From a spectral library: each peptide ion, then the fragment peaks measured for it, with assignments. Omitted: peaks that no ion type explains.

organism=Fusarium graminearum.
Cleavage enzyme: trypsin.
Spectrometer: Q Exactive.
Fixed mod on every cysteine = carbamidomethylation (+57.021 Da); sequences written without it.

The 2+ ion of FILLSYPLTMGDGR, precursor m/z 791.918
m/z:120.081 | intensity:28 | annotation:imm F
m/z:136.076 | intensity:18 | annotation:imm Y
m/z:175.119 | intensity:5 | annotation:y1
m/z:199.181 | intensity:10 | annotation:internal IL-CO
m/z:201.124 | intensity:5 | annotation:internal LS
m/z:227.176 | intensity:13 | annotation:internal IL
m/z:232.141 | intensity:29 | annotation:y2
m/z:233.165 | intensity:61 | annotation:a2
m/z:261.160 | intensity:74 | annotation:b2
m/z:296.198 | intensity:7 | annotation:internal LLS-H2O
m/z:314.208 | intensity:5 | annotation:internal LLS
m/z:374.245 | intensity:32 | annotation:b3
m/z:404.191 | intensity:5 | annotation:y4
m/z:423.711 | intensity:5 | annotation:y8²⁺
m/z:487.329 | intensity:3 | annotation:b4
m/z:505.241 | intensity:3 | annotation:y9²⁺
m/z:535.231 | intensity:3 | annotation:y5
m/z:636.276 | intensity:8 | annotation:y6
m/z:749.359 | intensity:5 | annotation:y7
m/z:829.392 | intensity:6 | annotation:y8-NH3
m/z:846.415 | intensity:100 | annotation:y8
m/z:1009.482 | intensity:35 | annotation:y9
m/z:1078.503 | intensity:4 | annotation:y10-H2O
m/z:1096.512 | intensity:74 | annotation:y10
m/z:1209.597 | intensity:41 | annotation:y11
m/z:1322.677 | intensity:31 | annotation:y12
Assignment confidence: 99%

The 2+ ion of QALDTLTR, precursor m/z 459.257
m/z:74.061 | intensity:3 | annotation:imm T
m/z:84.045 | intensity:11 | annotation:imm Q-NH3
m/z:86.097 | intensity:100 | annotation:imm L/I
m/z:101.072 | intensity:11 | annotation:a1
m/z:112.088 | intensity:3 | annotation:imm R-NH3
m/z:158.093 | intensity:4 | annotation:y1-NH3
m/z:172.109 | intensity:12 | annotation:a2
m/z:175.120 | intensity:23 | annotation:y1
m/z:182.093 | intensity:35 | annotation:b2-H2O
m/z:183.077 | intensity:7 | annotation:b2-NH3
m/z:189.087 | intensity:3 | annotation:internal DT-CO
m/z:200.104 | intensity:6 | annotation:b2
m/z:201.125 | intensity:4 | annotation:internal LD-CO
m/z:217.082 | intensity:4 | annotation:internal DT
m/z:229.119 | intensity:7 | annotation:internal LD
m/z:259.141 | intensity:11 | annotation:y2-NH3
m/z:276.167 | intensity:16 | annotation:y2
m/z:295.177 | intensity:6 | annotation:b3-H2O
m/z:296.161 | intensity:7 | annotation:b3-NH3
m/z:312.156 | intensity:4 | annotation:internal LDT-H2O
m/z:330.166 | intensity:3 | annotation:internal LDT
m/z:350.704 | intensity:2 | annotation:y6-H2O²⁺
m/z:372.227 | intensity:3 | annotation:y3-NH3
m/z:389.252 | intensity:17 | annotation:y3
m/z:410.205 | intensity:9 | annotation:b4-H2O
m/z:450.252 | intensity:59 | annotation:precursor-H2O²⁺
m/z:490.300 | intensity:58 | annotation:y4
m/z:511.253 | intensity:2 | annotation:b5-H2O
m/z:512.237 | intensity:3 | annotation:b5-NH3
m/z:587.316 | intensity:16 | annotation:y5-H2O
m/z:605.327 | intensity:60 | annotation:y5
m/z:700.400 | intensity:4 | annotation:y6-H2O
m/z:718.412 | intensity:31 | annotation:y6
m/z:789.453 | intensity:9 | annotation:y7
Assignment confidence: 99%

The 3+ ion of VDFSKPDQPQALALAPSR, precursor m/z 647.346
m/z:157.134 | intensity:9 | annotation:internal AL-CO
m/z:169.098 | intensity:8 | annotation:internal AP
m/z:175.119 | intensity:11 | annotation:y1
m/z:185.129 | intensity:12 | annotation:internal AL
m/z:187.108 | intensity:16 | annotation:a2
m/z:198.125 | intensity:7 | annotation:internal QP-CO
m/z:213.087 | intensity:11 | annotation:internal PD
m/z:215.103 | intensity:28 | annotation:b2
m/z:216.134 | intensity:21 | annotation:internal SK
m/z:226.119 | intensity:32 | annotation:internal QP
m/z:235.108 | intensity:8 | annotation:internal FS
m/z:256.168 | intensity:6 | annotation:internal ALA
m/z:297.157 | intensity:13 | annotation:internal PQA
m/z:341.146 | intensity:29 | annotation:internal PDQ
m/z:342.178 | intensity:26 | annotation:y3-NH3
m/z:359.205 | intensity:39 | annotation:y3
m/z:410.243 | intensity:7 | annotation:internal PQAL
m/z:413.220 | intensity:6 | annotation:y4-NH3
m/z:430.241 | intensity:56 | annotation:y4
m/z:431.188 | intensity:7 | annotation:b4-H2O
m/z:449.202 | intensity:9 | annotation:b4
m/z:469.241 | intensity:7 | annotation:internal KPDQ
m/z:481.280 | intensity:6 | annotation:internal PQALA
m/z:512.303 | intensity:10 | annotation:y10²⁺
m/z:543.327 | intensity:84 | annotation:y5
m/z:566.261 | intensity:8 | annotation:internal PDQPQ
m/z:607.295 | intensity:12 | annotation:b11²⁺
m/z:614.363 | intensity:100 | annotation:y6
m/z:727.447 | intensity:61 | annotation:y7
m/z:798.483 | intensity:69 | annotation:y8
m/z:863.476 | intensity:6 | annotation:y16²⁺
m/z:899.422 | intensity:7 | annotation:b8-H2O
m/z:909.515 | intensity:10 | annotation:y9-NH3
m/z:917.442 | intensity:30 | annotation:b8
m/z:926.551 | intensity:14 | annotation:y9
m/z:1023.603 | intensity:20 | annotation:y10
m/z:1134.640 | intensity:8 | annotation:y11-NH3
m/z:1363.723 | intensity:13 | annotation:y13
Assignment confidence: 99%

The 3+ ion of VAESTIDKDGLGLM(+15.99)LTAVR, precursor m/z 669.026
m/z:143.118 | intensity:78 | annotation:a2
m/z:171.113 | intensity:100 | annotation:b2
m/z:173.092 | intensity:9 | annotation:internal TA
m/z:175.120 | intensity:36 | annotation:y1
m/z:189.087 | intensity:9 | annotation:internal ST
m/z:201.087 | intensity:22 | annotation:internal AE
m/z:244.130 | intensity:16 | annotation:internal DK
m/z:274.188 | intensity:14 | annotation:y2
m/z:300.156 | intensity:19 | annotation:b3
m/z:345.225 | intensity:30 | annotation:y3
m/z:446.273 | intensity:70 | annotation:y4
m/z:470.227 | intensity:9 | annotation:b5-H2O
m/z:559.358 | intensity:97 | annotation:y5
m/z:613.369 | intensity:15 | annotation:y12-CH4SO²⁺
m/z:642.398 | intensity:60 | annotation:y6-CH4SO
m/z:645.368 | intensity:20 | annotation:y12²⁺
m/z:670.883 | intensity:14 | annotation:y13-CH4SO²⁺
m/z:702.881 | intensity:24 | annotation:y13²⁺
m/z:706.394 | intensity:69 | annotation:y6
m/z:755.485 | intensity:13 | annotation:y7-CH4SO
m/z:759.425 | intensity:12 | annotation:y14²⁺
m/z:759.926 | intensity:13 | annotation:y14²⁺ iso1
m/z:809.946 | intensity:13 | annotation:y15²⁺
m/z:812.501 | intensity:65 | annotation:y8-CH4SO
m/z:821.467 | intensity:20 | annotation:y16-CH4SO²⁺
m/z:853.468 | intensity:16 | annotation:y16²⁺
m/z:853.964 | intensity:28 | annotation:y16²⁺ iso1
m/z:876.499 | intensity:59 | annotation:y8
m/z:885.988 | intensity:15 | annotation:y17-CH4SO²⁺
m/z:886.486 | intensity:23 | annotation:y17-CH4SO²⁺ iso1
m/z:908.979 | intensity:10 | annotation:y17-H2O²⁺
m/z:917.983 | intensity:19 | annotation:y17²⁺
m/z:918.486 | intensity:27 | annotation:y17²⁺ iso1
m/z:921.502 | intensity:16 | annotation:y18-CH4SO²⁺
m/z:953.501 | intensity:20 | annotation:y18²⁺
m/z:954.005 | intensity:28 | annotation:y18²⁺ iso1
m/z:959.471 | intensity:9 | annotation:b9
m/z:971.577 | intensity:13 | annotation:y9-H2O
m/z:982.610 | intensity:40 | annotation:y10-CH4SO
m/z:1016.496 | intensity:17 | annotation:b10
m/z:1046.609 | intensity:35 | annotation:y10
m/z:1097.638 | intensity:42 | annotation:y11-CH4SO
m/z:1161.633 | intensity:33 | annotation:y11
m/z:1186.599 | intensity:13 | annotation:b12
m/z:1225.735 | intensity:10 | annotation:y12-CH4SO
m/z:1340.749 | intensity:19 | annotation:y13-CH4SO
m/z:1404.754 | intensity:15 | annotation:y13
Assignment confidence: 99%